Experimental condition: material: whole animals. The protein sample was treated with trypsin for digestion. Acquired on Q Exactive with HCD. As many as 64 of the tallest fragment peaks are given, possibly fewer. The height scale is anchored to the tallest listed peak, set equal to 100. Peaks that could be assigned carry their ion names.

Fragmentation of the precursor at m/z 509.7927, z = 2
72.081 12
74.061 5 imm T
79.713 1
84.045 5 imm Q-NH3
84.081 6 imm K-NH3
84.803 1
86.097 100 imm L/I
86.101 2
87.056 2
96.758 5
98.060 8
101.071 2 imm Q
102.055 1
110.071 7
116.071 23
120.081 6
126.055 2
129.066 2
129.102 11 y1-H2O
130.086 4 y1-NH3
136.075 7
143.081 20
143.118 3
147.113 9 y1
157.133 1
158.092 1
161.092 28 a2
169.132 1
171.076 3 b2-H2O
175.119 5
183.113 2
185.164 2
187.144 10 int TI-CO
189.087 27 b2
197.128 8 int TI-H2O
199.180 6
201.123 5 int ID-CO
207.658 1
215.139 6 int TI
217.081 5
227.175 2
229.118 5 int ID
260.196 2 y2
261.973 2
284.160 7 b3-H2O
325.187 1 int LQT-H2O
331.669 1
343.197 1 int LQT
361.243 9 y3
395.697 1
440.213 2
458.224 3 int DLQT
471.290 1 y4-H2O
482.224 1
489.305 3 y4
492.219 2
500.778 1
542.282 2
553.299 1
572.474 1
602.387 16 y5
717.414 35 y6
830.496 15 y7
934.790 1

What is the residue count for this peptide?
The peptide has 9 residues.

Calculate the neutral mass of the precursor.
Taking the proton mass 1.00728 off the m/z and then multiplying by 2 gives 1017.571 Da.

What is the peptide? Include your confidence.
* STIDLQTLK, 99%

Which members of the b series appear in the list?
b2.

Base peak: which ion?
The m/z 86.097 peak is imm L/I, meaning the immonium ion of leucine or isoleucine.